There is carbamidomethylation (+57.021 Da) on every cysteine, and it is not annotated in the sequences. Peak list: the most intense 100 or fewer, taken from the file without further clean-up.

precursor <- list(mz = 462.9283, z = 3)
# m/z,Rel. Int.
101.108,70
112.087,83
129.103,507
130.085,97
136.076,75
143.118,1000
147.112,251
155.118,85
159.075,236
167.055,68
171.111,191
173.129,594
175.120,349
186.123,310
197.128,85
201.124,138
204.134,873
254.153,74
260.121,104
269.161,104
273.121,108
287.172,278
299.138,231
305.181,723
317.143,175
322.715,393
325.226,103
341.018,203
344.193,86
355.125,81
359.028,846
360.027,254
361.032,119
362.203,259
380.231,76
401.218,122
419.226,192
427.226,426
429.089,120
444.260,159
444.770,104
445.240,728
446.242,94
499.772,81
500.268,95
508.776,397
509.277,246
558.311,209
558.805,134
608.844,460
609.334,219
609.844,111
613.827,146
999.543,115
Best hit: GLTVEQDTVLRR
Confidence in the match: 99%
Mods: none | Formula: C58H103N19O20 | Monoisotopic mass: 1385.7627 Da | Mass error: +0.3 ppm | Share of listed intensity explained: 29% | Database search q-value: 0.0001 | Neutral mass: 1385.763 Da | Residues the ladder does not order: G1-L2, T8-R11
Peak labels:
175.120,y1+
322.715,y5++
380.231,y6++
444.260,y7++
508.776,y8++
558.311,y9++
608.844,y10++
171.111,b2+
500.268,b5+
999.543,y8-NH3+
499.772,y8-H2O++
254.153,b3-H2O+
143.118,a2+
112.087,imm(R-NH3)
509.277,y8++ 13C

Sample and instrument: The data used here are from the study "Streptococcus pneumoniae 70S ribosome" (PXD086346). The material is from Streptococcus pneumoniae TIGR4. Recorded for this sample: strain: TIGR4; material: purified 70S ribosome; genotype: wild type; extract: in-gel trypsin digest, three gel slices. For digestion, trypsin was used. Instrument for these spectra: Q Exactive HF.